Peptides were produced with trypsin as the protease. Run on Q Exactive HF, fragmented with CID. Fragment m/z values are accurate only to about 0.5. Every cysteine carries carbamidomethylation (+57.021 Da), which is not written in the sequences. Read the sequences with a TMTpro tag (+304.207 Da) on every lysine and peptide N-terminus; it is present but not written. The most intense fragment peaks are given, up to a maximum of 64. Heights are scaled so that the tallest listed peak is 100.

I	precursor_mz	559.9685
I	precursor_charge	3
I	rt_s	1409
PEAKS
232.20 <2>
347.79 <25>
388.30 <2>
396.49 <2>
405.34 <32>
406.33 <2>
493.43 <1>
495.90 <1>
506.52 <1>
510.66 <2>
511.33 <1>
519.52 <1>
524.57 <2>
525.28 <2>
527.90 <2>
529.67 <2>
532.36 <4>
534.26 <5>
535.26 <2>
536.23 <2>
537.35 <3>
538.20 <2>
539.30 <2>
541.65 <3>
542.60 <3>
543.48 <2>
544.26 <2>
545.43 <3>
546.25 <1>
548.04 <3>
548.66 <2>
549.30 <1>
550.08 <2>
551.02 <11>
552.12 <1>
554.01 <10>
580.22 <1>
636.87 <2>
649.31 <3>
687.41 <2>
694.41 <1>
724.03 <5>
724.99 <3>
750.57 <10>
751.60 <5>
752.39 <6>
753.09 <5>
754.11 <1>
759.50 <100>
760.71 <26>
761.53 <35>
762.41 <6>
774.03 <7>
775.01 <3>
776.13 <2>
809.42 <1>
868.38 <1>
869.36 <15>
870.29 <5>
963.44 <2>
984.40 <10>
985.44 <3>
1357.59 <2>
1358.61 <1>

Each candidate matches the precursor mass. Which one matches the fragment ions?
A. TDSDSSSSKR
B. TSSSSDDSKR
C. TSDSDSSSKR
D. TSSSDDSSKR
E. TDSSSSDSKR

B; TSSSSDDSKR. Match counts for b and y ions: 8 for A, 14 for B, 9 for C, 10 for D and 10 for E.

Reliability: 0.99
Identified fragments: 347.79: y3++, 405.34: y4++, 550.08: y7++, 554.01: parent-H2O+++, 636.87: y9++, 649.31: b4-H2O, 752.39: b9++, 869.36: b6, 870.29: b6 isotope, 984.40: b7, 985.44: b7 isotope